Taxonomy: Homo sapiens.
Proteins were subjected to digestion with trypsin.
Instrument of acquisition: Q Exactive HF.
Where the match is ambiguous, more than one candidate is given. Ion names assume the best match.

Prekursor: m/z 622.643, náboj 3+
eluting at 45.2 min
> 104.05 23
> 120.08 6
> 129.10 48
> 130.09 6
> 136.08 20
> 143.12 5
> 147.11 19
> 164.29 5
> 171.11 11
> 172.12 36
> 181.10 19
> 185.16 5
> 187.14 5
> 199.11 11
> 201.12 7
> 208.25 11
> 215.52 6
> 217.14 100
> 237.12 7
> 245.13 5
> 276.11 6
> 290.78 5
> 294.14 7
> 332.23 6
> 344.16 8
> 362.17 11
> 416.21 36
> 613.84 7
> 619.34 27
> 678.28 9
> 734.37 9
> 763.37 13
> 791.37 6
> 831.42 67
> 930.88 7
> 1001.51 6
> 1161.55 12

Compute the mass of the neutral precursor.
1864.907 Da, from (m/z − 1.00728) × 3.

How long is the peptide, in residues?
Length: 17 residues.

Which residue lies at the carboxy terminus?
K (lysine).

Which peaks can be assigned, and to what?
147.11 y1 +K | 332.23 y3 +KG | 619.34 y6 +GTE | 734.37 y7 +D | 831.42 y8 +P | 416.21 y8(2+) | 1001.51 y10 +GL | 1161.55 y11 +C[+57.0215] | 245.13 b2 +ML | 129.10 y1-H2O | 130.09 y1-NH3 | 217.14 a2 | 143.12 int(GL-CO) | 171.11 int(GL) | 181.10 int(PT-H2O) | 199.11 int(PT) | 344.16 int(PTY-H2O) | 362.17 int(PTY) | 104.05 immonium M | 136.08 immonium Y

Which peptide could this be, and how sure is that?
MLPTYVC[+57.0215]GLPDGTEKGK
Reliability: very strong

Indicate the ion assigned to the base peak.
Peak at m/z 217.14, assigned a2: the first 2 residues (ML), charge 1+, minus CO.